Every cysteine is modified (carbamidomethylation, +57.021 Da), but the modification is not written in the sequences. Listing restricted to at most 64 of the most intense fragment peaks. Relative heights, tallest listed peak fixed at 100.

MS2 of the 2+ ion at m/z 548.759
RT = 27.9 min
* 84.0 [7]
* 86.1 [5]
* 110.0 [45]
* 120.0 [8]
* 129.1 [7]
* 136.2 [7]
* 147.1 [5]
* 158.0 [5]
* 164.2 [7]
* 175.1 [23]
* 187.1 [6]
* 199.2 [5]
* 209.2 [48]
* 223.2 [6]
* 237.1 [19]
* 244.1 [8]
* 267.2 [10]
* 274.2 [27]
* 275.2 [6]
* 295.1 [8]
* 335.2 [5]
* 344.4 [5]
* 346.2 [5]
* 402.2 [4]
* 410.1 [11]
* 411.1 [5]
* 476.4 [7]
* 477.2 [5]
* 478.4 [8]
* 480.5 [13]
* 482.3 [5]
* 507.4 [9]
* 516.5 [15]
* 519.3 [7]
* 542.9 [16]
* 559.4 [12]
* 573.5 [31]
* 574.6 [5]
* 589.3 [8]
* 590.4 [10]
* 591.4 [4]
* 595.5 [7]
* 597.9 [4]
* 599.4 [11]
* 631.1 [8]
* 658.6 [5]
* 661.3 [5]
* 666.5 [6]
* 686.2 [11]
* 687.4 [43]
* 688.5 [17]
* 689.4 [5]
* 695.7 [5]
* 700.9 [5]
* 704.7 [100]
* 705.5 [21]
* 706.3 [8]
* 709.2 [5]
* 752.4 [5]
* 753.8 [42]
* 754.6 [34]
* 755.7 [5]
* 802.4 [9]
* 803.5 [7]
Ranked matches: {"M(ox)FDPASGTVR": 0.99}
Modified residues: oxidation on M1
Molecular formula: C46H73N13O16S
Calculated mass: 1095.5019 Da
Matched intensity: 22%
Backbone bonds with an ion: 6 of 9
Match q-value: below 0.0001
Protein: ABC transporter ATM1 (TGME49_269000, S8EXU2)
Taxon: Toxoplasma gondii
Marked peaks:
  175.1 y1
  267.2 a2
  274.2 y2
  295.1 b2
  410.1 b3
  507.4 b4
  519.3 y5
  590.4 y6
  591.4 y6 isotope
  687.4 y7
  688.5 y7 isotope
  802.4 y8

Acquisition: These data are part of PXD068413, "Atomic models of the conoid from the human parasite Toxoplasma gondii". The sample was obtained from Toxoplasma gondii. Cleavage enzyme: trypsin. Note that the instrument was Orbitrap Eclipse. Fragment tolerance: 0.5 m/z.